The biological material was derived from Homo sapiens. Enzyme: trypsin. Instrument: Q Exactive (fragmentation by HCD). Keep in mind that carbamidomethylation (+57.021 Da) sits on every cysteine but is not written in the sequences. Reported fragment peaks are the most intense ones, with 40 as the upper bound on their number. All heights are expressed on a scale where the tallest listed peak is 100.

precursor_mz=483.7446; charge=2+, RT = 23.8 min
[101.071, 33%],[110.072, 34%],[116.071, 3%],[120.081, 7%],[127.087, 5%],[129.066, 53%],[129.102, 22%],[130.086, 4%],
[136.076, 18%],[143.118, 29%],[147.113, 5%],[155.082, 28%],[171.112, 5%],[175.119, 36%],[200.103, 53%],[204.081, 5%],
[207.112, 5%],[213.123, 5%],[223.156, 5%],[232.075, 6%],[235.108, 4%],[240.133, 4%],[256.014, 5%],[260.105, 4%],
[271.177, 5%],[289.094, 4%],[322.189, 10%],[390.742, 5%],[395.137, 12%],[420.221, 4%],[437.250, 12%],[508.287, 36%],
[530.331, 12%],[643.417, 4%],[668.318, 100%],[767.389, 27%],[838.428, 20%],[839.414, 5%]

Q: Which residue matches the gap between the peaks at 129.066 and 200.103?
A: Measured gap 71.037 versus residue mass 71.037: a match to alanine (A).

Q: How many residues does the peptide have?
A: The peptide is 9 residues long.

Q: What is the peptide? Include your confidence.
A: GAAVCAYVR - near certain, 99%

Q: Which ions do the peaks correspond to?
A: 668.318 (y5), 129.066 (b2), 200.103 (b3), 508.287 (y4), 175.119 (y1), 101.071 (a2), 143.118 (int AV-CO), 767.389 (y6), 838.428 (y7), 136.076 (immonium Y), 395.137 (int CAY), 437.250 (y3), 232.075 (int CA), 171.112 (int AV), 207.112 (int AY-CO), 204.081 (int CA-CO), 260.105 (int VC), 235.108 (int AY), 420.221 (y3-NH3)

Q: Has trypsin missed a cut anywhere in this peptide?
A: None were missed.